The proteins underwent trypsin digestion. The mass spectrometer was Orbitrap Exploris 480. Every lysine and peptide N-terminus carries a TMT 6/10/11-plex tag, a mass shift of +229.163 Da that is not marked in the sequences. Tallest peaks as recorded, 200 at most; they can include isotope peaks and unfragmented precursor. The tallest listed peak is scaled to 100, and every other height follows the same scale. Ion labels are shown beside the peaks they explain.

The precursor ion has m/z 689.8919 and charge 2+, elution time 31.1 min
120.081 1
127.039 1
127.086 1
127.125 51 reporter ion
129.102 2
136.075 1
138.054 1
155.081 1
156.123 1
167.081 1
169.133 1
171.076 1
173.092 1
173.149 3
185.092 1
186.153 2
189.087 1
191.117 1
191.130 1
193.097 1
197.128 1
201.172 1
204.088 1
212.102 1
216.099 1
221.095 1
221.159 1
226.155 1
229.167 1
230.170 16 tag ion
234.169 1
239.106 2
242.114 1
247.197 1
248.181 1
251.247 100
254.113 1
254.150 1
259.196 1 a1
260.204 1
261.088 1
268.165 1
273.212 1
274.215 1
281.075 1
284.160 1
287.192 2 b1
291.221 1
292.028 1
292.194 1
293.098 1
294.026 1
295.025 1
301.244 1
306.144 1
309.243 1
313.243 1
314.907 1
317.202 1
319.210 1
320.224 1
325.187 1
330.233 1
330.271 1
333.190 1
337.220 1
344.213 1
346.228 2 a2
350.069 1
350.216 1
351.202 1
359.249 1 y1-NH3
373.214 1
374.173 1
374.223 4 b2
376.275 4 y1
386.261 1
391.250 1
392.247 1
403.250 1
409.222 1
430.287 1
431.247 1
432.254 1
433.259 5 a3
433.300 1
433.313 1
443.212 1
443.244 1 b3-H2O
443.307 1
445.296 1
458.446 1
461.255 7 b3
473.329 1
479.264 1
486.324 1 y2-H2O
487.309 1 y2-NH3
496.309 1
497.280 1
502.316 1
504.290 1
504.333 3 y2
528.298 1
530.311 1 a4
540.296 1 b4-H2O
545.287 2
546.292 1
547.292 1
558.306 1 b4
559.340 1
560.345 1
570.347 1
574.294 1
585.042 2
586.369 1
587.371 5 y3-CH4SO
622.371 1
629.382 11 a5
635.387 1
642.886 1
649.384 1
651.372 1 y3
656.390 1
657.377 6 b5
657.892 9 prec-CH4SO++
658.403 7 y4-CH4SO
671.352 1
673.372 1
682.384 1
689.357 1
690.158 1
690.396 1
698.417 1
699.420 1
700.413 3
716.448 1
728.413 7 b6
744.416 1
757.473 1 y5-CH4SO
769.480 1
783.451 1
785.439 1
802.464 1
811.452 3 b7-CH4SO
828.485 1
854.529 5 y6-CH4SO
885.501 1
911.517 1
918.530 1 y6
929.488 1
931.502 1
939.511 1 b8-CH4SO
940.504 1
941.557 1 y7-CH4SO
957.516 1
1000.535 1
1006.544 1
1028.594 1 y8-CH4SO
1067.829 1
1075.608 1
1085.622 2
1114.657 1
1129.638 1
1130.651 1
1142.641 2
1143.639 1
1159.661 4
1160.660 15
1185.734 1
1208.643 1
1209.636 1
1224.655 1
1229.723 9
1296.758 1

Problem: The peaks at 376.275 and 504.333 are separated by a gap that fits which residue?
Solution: Between the peaks lies a gap of 128.058, matching glutamine (Q), for which the residue mass is 128.059.

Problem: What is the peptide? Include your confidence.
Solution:
* GSSPVAM(+15.99)QK (99%)

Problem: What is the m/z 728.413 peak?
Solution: The signal at m/z 728.413 corresponds to b6, namely the first 6 residues (GSSPVA), charge 1+.

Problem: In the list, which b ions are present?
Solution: b1, b2, b3, b4, b5 and b6.

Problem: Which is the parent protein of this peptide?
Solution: Vinculin (VCL, P18206), residues 344 to 352.